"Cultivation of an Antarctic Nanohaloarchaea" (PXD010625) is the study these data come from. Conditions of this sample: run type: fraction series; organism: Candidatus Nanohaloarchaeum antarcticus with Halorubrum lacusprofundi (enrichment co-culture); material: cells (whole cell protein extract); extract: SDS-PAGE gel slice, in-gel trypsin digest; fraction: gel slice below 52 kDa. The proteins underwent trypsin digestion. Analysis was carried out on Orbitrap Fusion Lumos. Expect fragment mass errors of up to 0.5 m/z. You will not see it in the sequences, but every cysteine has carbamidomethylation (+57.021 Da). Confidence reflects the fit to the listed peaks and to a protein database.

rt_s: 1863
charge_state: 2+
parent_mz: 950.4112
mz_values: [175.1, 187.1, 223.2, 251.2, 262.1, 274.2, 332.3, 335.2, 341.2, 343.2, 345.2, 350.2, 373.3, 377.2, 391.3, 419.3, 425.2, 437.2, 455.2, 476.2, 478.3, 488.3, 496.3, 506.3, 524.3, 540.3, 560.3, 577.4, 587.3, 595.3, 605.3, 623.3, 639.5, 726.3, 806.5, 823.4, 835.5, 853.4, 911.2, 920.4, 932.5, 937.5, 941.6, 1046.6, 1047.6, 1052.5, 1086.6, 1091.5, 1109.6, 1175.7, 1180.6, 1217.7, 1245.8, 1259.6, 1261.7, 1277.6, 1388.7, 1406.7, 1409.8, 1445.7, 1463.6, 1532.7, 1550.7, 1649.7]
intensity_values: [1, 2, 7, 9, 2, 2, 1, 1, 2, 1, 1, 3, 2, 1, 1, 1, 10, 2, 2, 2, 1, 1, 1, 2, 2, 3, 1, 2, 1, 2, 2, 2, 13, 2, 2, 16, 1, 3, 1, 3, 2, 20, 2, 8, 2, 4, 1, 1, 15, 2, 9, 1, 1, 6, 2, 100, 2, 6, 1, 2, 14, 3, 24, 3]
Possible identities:
* SYVSGEPAGDNPWDYSR (prob. 99%)
Molecular formula: C83H114N22O30
Calculated monoisotopic mass: 1898.8071 Da
Precursor error: +0.4 ppm
Explained intensity: 80%
Bonds covered: 14 of 16
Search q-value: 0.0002
Observed mass: 1898.808 Da
Assignments:
175.1: y1+
223.2: a2+
251.2: b2+
350.2: b3+
425.2: y3+
437.2: b4+
540.3: y4+
605.3: b6-H2O+
639.5: y11++
726.3: y5+
823.4: y6+
920.4: y7-NH3+
937.5: y7+
941.6: precursor-H2O++
1052.5: y8+
1109.6: y9+
1180.6: y10+
1259.6: y11-H2O+
1277.6: y11+
1406.7: y12+
1463.6: y13+
1532.7: y14-H2O+
1550.7: y14+
1649.7: y15+